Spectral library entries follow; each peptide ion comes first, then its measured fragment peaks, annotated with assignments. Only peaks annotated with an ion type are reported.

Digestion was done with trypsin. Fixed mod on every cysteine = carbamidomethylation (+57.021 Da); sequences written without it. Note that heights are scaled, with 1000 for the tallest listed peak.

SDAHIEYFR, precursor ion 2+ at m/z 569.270
110.071 <521> <imm. H>
120.081 <210> <imm. F>
136.075 <146> <imm. Y>
158.092 <28> <y1-NH3>
175.071 <36> <a2>
175.119 <209> <y1>
181.108 <51> <int(AH-CO)>
203.066 <146> <b2>
209.103 <253> <int(AH)>
223.154 <94> <int(HI-CO)>
251.150 <48> <int(HI)>
305.159 <103> <y2-NH3>
322.186 <50> <y2>
383.166 <266> <a4>
406.197 <38> <int(IEY)>
411.161 <347> <b4>
432.720 <393> <y6²⁺>
468.237 <122> <y7²⁺>
485.250 <227> <y3>
524.246 <39> <b5>
525.750 <48> <y8²⁺>
614.292 <608> <y4>
727.375 <1000> <y5>
816.347 <31> <b7>
864.432 <167> <y6>
935.470 <34> <y7>
ID confidence: 0.99

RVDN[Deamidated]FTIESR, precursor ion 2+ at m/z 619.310
102.055 <138> <imm. E>
112.087 <139> <imm. R-NH3>
120.081 <397> <imm. F>
157.108 <72> <y1-H2O>
158.092 <281> <y1-NH3>
175.119 <958> <y1>
197.128 <67> <int(TI-H2O)>
215.138 <133> <int(TI)>
245.124 <206> <y2-NH3>
262.150 <1000> <y2>
371.203 <382> <b3>
469.203 <142> <b4-NH3>
486.229 <582> <b4>
610.304 <219> <p-H2O²⁺>
610.798 <887> <p-NH3²⁺>
633.295 <68> <b5>
734.344 <187> <b6>
752.392 <595> <y6>
847.430 <113> <b7>
867.419 <293> <y7>
948.471 <175> <a8>
976.466 <412> <b8>
982.443 <149> <y8>
1063.505 <127> <b9>
1081.516 <219> <y9>
ID confidence: 0.99